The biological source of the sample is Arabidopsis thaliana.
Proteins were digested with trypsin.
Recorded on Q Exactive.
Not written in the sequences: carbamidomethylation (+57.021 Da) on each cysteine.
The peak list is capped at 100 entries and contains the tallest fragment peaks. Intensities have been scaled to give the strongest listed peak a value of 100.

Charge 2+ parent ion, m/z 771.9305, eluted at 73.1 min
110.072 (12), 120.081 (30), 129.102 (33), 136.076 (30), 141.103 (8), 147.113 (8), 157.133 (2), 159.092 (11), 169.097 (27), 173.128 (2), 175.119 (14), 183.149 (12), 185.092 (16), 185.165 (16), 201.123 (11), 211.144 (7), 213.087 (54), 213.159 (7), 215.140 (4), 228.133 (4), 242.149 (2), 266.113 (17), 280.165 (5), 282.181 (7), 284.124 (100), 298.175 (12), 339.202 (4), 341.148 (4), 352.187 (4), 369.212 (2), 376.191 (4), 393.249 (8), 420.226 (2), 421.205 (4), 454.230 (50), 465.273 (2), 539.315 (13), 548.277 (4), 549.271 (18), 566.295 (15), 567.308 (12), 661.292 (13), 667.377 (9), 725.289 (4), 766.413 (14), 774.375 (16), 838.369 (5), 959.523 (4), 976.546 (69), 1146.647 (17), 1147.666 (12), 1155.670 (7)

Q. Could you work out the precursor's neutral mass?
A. 1541.846 Da, from (m/z − 1.00728) × 2.

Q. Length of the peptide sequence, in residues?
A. Residue count: 14.

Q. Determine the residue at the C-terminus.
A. K = lysine.

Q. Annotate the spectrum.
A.
284.124	b3+
976.546	y8+
213.087	b2+
454.230	b5+
129.102	y1-H2O+
136.076	Y immonium
169.097	internal PA
549.271	y4-NH3+
1146.647	y10+
266.113	b3-H2O+
185.092	a2+
566.295	y4+
766.413	y6+
539.315	a6+
298.175	internal PLS
183.149	internal IP-CO
567.308	b6+
201.123	internal LS
667.377	internal PLSIQQ
147.113	y1+
141.103	internal PA-CO
211.144	internal IP
282.181	internal PAI
280.165	internal PLS-H2O
339.202	internal PAIG
959.523	y8-NH3+
421.205	y3-NH3+
173.128	internal LS-CO
242.149	internal IQ
420.226	y3-H2O+

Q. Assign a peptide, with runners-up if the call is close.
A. DPAIGIPLSIQQYK 99%

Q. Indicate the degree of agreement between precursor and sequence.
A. The error is +0.7 ppm relative to the theoretical m/z of 771.9299.

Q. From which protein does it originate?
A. Protein VACUOLELESS1 (VCL1, Q93VQ0), residues 447 to 460; number of other genes with the same peptide: 2.

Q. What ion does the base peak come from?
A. The m/z 284.124 peak is b3+, meaning the first 3 residues (DPA), charge 1+.

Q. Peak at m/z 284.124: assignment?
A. The peak at m/z 284.124 is the ion b3+, which here means the first 3 residues (DPA), charge 1+.